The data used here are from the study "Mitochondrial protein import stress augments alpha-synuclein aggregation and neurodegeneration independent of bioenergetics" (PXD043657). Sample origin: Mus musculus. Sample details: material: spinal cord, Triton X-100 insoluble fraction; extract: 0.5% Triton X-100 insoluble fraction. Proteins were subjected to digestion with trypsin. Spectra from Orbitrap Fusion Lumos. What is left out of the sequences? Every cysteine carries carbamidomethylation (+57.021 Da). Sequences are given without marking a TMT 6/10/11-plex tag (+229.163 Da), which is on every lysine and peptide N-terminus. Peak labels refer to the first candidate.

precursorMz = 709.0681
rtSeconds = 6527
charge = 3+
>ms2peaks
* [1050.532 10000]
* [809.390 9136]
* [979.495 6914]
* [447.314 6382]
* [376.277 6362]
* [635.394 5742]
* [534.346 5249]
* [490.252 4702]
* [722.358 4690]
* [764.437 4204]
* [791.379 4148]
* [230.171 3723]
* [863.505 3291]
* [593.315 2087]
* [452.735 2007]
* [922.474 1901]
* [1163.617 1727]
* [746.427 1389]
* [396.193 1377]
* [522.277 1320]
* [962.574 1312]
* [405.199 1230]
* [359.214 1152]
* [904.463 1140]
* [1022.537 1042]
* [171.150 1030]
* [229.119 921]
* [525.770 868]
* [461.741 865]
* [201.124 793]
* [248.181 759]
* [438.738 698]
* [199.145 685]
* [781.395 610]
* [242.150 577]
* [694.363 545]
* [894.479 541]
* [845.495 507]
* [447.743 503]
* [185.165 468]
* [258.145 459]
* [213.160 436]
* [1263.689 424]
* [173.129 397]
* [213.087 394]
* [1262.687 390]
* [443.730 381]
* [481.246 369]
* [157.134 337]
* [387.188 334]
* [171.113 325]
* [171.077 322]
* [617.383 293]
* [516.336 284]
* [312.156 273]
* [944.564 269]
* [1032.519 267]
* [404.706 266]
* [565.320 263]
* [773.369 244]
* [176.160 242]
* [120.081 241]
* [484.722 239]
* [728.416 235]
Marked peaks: 376.277 y1+ +K, 447.314 y2+ +A, 534.346 y3+ +S, 635.394 y4+ +T, 764.437 y5+ +E, 863.505 y6+ +V, 962.574 y7+ +V, 359.214 b1+ +E, 522.277 b2+ +Y, 593.315 b3+ +A, 722.358 b4+ +E, 809.390 b5+ +S, 922.474 b6+ +I, 979.495 b7+ +G, 1050.532 b8+ +A, 1163.617 b9+ +I, 1262.687 b10+ +V, 516.336 y3-H2O+, 617.383 y4-H2O+, 746.427 y5-H2O+, 845.495 y6-H2O+, 944.564 y7-H2O+, 791.379 b5-H2O+, 904.463 b6-H2O+, 1032.519 b8-H2O+, 565.320 a3+, 694.363 a4+, 781.395 a5+, 894.479 a6+, 1022.537 a8+, 171.113 internal-IG, 171.150 internal-VV-CO, 173.129 internal-SI-CO, 185.165 internal-IV-CO, 199.145 internal-VV, 201.124 internal-SI, 213.160 internal-IV, 229.119 internal-VE, 242.150 internal-IGA, 258.145 internal-SIG, 387.188 internal-ESIG, 230.171 cleaved tag, 1263.689 b10+ iso1
Best candidate: EYAESIGAIVVETSAK
Certainty: 99%
Modifications: only the fixed ones
Elemental formula: C89[13C]8H159N19[15N]2O31
Monoisotopic mass: 2124.1720 Da
Precursor mass error: +4.9 ppm
Backbone bonds with an ion: 15 of 15
Species: Mus musculus
Precursor neutral mass: 2124.182 Da
Residues whose order the peaks leave open: none